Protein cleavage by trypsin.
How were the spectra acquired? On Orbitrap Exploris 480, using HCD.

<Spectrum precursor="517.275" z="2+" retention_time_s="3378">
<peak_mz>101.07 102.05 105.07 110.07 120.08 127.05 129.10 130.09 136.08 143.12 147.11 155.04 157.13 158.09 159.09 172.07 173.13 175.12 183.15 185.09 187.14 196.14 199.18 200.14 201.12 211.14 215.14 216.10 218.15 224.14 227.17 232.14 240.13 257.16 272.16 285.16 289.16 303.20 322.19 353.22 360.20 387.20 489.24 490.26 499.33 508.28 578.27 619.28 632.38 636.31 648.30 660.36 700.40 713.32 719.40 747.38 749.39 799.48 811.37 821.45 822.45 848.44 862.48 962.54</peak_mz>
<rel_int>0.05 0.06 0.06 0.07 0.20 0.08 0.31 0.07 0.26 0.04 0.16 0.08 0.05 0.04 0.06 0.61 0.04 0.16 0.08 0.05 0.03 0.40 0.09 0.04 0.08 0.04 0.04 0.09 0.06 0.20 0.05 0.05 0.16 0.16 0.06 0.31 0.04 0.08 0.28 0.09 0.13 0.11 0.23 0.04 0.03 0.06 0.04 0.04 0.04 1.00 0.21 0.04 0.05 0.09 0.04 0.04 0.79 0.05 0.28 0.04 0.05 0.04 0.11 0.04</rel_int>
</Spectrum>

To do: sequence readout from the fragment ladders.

Precursor: m/z 517.275; charge: 2+; neutral mass: 1032.535 Da.

y series, reading in from the C-terminus, initial value water plus a proton (19.018):
y1 175.12: +156.10 = R
y2 232.14: +57.02 = G
y3 360.20: +128.06 = Q
y4 489.24: +129.04 = E
y5 636.31: +147.07 = F
y6 749.39: +113.08 = L/I
y7 862.48: +113.09 = L/I
MH+ minus the last y ion: 171.06 = tentatively G + N, order unknown

b ions read from the N-terminal end; the starting point is a proton (1.007):
b2 172.07: +171.06 = tentatively G + N, order unknown
b3 285.16: +113.09 = L/I

Partial sequence: {171.06}LLFEQGR. Any L could be I.

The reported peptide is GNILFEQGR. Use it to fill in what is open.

GN accounts for the 171.06 gap (calc. 171.064).
Total: 1032.535 Da calculated, 1032.535 Da from the precursor.

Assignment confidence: confident, 99%
Ion assignments:
175.12: y1
232.14: y2
360.20: y3
489.24: y4
636.31: y5
749.39: y6
862.48: y7
172.07: b2
285.16: b3
158.09: y1-NH3
619.28: y5-NH3
155.04: b2-NH3
257.16: a3
199.18: int(IL-CO)
227.17: int(IL)
101.07: Imm-Q
102.05: Imm-E
120.08: Imm-F